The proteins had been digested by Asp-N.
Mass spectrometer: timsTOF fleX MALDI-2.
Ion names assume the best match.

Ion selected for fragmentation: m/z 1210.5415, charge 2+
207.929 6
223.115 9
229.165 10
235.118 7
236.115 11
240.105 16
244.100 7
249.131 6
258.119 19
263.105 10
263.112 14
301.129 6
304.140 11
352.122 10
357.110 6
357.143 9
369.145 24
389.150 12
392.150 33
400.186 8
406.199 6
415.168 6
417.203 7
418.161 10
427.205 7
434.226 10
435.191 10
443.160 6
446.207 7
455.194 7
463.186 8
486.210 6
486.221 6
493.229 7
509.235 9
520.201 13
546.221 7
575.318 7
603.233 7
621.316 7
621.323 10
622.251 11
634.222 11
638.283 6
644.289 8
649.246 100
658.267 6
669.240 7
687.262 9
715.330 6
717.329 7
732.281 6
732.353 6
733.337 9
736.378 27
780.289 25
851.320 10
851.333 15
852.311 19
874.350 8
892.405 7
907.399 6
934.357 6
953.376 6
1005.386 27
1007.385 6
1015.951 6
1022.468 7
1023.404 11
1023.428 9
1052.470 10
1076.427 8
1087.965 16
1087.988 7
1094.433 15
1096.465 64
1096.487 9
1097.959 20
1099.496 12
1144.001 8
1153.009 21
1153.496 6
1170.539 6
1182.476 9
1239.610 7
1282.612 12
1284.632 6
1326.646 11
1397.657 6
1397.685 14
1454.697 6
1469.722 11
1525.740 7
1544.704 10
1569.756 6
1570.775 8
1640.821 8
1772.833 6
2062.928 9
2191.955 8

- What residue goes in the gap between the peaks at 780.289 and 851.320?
  The observed gap, 71.031, agrees with the residue mass of alanine (A), 71.037.

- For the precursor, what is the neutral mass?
  It is 2419.068 Da, since (m/z − 1.00728) × 2 gives that value.

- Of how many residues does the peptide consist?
  The peptide has 22 residues.

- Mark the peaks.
  736.378 [y6], 1239.610 [y11], 1326.646 [y12 +S], 1397.685 [y13 +A], 1569.756 [y15 +TA], 1640.821 [y16 +A], 263.105 [b2 +DF], 392.150 [b3 +E], 520.201 [b4 +Q], 649.246 [b5 +E], 780.289 [b6 +M], 851.320 [b7 +A], 1023.404 [b9 +TA], 1094.433 [b10 +A], 2062.928 [b19], 2191.955 [b20 +E], 1096.465 [b20^2+], 1153.009 [b21^2+ +L], 934.357 [b8-H2O], 1005.386 [b9-H2O], 1076.427 [b10-H2O], 1023.428 [b19-NH3^2+], 1087.965 [b20-NH3^2+], 1144.001 [b21-H2O^2+], 389.150 [int QEM], 406.199 [int YEL], 493.229 [int SYEL]

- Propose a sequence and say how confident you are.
  DFEQEMATAASSSSLEKSYELP
Posterior probability: 99%

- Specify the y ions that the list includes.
  y6, y11, y12, y13, y15 and y16.

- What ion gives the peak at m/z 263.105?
  mz=263.105; ion=b2; description=the first 2 residues (DF), charge 1+